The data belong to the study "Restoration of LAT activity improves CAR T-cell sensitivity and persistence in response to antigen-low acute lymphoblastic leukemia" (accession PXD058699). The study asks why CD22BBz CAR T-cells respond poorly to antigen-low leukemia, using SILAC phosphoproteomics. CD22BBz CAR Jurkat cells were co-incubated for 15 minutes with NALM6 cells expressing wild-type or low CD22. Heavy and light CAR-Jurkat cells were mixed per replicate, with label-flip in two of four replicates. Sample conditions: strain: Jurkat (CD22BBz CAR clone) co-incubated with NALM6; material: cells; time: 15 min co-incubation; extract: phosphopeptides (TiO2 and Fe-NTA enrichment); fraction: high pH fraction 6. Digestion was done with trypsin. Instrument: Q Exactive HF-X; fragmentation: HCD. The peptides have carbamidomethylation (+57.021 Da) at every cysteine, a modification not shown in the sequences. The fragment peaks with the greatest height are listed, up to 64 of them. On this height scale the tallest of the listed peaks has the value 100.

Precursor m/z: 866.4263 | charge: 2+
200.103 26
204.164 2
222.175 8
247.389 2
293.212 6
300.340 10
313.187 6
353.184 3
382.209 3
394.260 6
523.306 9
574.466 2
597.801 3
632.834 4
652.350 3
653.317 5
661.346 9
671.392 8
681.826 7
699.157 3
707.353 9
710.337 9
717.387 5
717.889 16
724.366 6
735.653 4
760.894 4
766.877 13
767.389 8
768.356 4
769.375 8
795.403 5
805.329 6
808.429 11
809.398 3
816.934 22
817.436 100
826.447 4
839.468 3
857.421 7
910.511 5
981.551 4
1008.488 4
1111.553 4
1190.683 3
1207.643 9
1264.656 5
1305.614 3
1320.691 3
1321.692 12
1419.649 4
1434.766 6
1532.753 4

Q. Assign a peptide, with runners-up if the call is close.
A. AQLGGPEAAK[Label:2H(4)]S[Phospho]DETAAK[Label:2H(4)] (0.99)

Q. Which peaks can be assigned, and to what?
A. b2 = 200.103, y2-H2O = 204.164, y2 = 222.175, y3 = 293.212, b3 = 313.187, b4-NH3 = 353.184, y4 = 394.260, y5 = 523.306, y13-H3PO4²⁺ = 632.834, b7 = 653.317, y14-H3PO4²⁺ = 661.346, y13²⁺ = 681.826, y7-H3PO4 = 707.353, y14²⁺ = 710.337, y15-H3PO4²⁺ = 717.889, b8 = 724.366, y15²⁺ = 766.877, b9 = 795.403, y7 = 805.329, precursor-H3PO4²⁺ = 817.436, y8-H3PO4 = 839.468, precursor-H2O²⁺ = 857.421, b10-NH3 = 910.511, y10-H3PO4 = 981.551, y9 = 1008.488, b12-H3PO4 = 1111.553, y12-H3PO4 = 1207.643, y13-H3PO4 = 1264.656, y12 = 1305.614, y14-H3PO4 = 1321.692, y14 = 1419.649, y15-H3PO4 = 1434.766, y15 = 1532.753

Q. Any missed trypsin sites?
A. The peptide contains none.

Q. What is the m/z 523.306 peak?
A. The peak at m/z 523.306 is the ion y5, which here means the last 5 residues (ETAAK), charge 1+.